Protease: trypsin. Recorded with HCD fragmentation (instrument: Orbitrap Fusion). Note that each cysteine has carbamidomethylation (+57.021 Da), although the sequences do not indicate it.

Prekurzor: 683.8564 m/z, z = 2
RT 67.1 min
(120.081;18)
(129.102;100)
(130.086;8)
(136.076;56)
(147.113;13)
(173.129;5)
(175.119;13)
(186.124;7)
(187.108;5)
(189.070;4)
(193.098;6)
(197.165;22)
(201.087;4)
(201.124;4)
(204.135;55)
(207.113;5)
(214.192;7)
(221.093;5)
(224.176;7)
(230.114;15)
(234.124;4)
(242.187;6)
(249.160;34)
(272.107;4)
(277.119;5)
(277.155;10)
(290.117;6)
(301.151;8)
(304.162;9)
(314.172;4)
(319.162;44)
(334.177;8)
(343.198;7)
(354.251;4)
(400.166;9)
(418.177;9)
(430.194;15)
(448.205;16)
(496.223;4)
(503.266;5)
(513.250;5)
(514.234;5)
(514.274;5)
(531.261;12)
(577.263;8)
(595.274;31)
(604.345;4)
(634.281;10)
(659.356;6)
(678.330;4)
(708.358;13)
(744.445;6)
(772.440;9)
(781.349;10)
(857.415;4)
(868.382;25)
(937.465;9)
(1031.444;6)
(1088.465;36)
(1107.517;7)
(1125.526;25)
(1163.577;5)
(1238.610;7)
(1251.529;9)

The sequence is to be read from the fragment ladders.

The precursor ion at m/z 683.8564 carries charge 2+, so its neutral mass is 1365.698 Da.

y series, C-terminal end first, starting from the mass of water plus a proton (19.018):
y1 147.113: +128.095 = K
y2 204.135: +57.022 = G
y3 319.162: +115.027 = D
y4 448.205: +129.043 = E
y5 595.274: +147.069 = F
y6 708.358: +113.084 = L/I
y8 937.465: +229.107 = a gap consistent with Q + T
y10 1125.526: +188.061 = a gap consistent with G + M, or S + T
y11 1238.610: +113.084 = L/I
Taking the last y ion from MH+ leaves 128.10 = K

The b series goes from the N-terminus, and its starting value is a proton (1.007):
b2 242.187: +241.180 = a gap consistent with K + L/I
b 659.356: +417.169 = a stretch that the mass alone does not identify
b 772.440: +113.084 = L/I
b 1163.577: +391.137 = a stretch that the mass alone does not identify
Final b -> MH+ less water: 185.12 = a gap consistent with G + K

From these steps alone: KL{188.061}{229.107}LFEDGK. Read L as L or I.

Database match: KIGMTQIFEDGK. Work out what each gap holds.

- GM: calculated 188.062, observed 188.061
- TQ: calculated 229.106, observed 229.107
Peptide mass: 1365.696 Da (calculated).

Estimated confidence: 0.99
Labelled peaks: 120.081 is immonium F, 129.102 is y(1)-H2O, 130.086 is y(1)-NH3, 147.113 is y(1), 186.124 is y(2)-H2O, 187.108 is y(2)-NH3, 204.135 is y(2), 214.192 is a(2), 224.176 is b(2)-H2O, 242.187 is b(2), 272.107 is int GMT-H2O, 290.117 is int GMT, 301.151 is y(3)-H2O, 319.162 is y(3), 343.198 is int TQI, 418.177 is int GMTQ, 430.194 is y(4)-H2O, 448.205 is y(4), 514.274 is b(5)-NH3, 577.263 is y(5)-H2O, 595.274 is y(5), 659.356 is b(6), 708.358 is y(6), 744.445 is a(7), 772.440 is b(7), 937.465 is y(8), 1107.517 is y(10)-H2O, 1125.526 is y(10), 1163.577 is b(10), 1238.610 is y(11)